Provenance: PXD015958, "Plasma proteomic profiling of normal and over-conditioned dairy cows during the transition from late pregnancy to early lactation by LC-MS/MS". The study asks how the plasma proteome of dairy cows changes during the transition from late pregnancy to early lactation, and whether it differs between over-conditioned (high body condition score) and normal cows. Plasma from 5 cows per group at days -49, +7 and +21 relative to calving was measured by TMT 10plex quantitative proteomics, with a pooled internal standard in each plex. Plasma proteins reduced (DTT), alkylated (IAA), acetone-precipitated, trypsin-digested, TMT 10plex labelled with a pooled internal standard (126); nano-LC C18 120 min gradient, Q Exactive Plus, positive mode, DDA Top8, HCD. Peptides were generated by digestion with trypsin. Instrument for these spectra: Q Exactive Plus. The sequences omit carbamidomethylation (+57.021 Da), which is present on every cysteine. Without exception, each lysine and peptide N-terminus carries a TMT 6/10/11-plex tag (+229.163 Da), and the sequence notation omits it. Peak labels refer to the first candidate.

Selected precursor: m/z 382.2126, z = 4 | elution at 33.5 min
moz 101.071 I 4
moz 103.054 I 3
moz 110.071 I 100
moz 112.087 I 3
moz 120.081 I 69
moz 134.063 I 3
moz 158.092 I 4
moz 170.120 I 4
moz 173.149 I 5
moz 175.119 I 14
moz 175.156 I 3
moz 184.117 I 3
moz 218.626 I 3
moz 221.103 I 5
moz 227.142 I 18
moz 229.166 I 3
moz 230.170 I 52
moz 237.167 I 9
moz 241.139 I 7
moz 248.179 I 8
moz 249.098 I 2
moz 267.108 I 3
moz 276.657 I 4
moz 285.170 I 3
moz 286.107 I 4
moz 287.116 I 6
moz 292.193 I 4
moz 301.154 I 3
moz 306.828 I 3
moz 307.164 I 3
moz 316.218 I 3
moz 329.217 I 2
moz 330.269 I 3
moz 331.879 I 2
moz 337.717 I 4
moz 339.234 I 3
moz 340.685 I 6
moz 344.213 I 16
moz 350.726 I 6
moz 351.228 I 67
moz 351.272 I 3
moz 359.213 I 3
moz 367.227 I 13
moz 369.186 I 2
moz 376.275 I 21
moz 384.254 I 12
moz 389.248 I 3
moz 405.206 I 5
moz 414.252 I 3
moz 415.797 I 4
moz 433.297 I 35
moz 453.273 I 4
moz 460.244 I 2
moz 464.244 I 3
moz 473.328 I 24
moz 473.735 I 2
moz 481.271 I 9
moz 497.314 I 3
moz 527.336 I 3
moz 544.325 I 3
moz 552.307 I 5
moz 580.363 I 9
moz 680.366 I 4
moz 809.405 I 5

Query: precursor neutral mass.
With 1.00728 as the proton mass, (m/z − 1.00728) × 4 = 1524.821 Da.

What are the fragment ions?
immonium Q: 101.07
immonium H: 110.07
immonium F: 120.08
intact tag: 230.17
b_2^2: 241.14
internal-EH-18: 249.10
internal-EH: 267.11
b_3^2: 276.66
a_1: 316.22
b_4^2: 340.69
b_1: 344.21
y_4^2: 359.21
y_1: 376.28
b_5^2: 405.21
y_2: 433.30
a_2: 453.27
b_2-17: 464.24
b_6^2: 473.74
b_2: 481.27
b_3: 552.31
y_3: 580.36
b_4: 680.37
b_5: 809.41

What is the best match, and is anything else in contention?
NHAQEHFGK, 99%

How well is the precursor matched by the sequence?
The calculated value is m/z 382.2124, and the resulting error is +0.6 ppm.

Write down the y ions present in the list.
y1, y2, y3 and y4.

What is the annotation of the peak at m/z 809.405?
m/z 809.405 = b_5; the first 5 residues (NHAQE), charge 1+.

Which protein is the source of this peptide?
Serotransferrin (TF, Q29443), residues 291 to 299.